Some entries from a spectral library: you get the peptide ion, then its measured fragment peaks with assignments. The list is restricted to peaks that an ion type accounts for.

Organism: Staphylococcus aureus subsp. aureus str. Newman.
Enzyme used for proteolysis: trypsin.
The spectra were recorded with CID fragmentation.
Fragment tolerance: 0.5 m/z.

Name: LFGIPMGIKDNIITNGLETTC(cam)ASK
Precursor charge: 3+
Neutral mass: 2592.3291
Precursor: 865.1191
Ion m/z  INTENSITY  assignment
318.16  3  b3
403.33  5  a4
431.32  2  b4
667.27  3  y6
668.26  2  y6+i
796.39  5  y7
797.21  2  y7+i
909.54  2  y8
966.55  5  y9
967.73  3  y9+i
1073.33  11  y20-H2O^2
1080.69  2  y10
1082.30  100  y20^2
1167.44  8  y22^2
1181.43  8  y11
1182.59  2  y11+i
END
Reliability: very high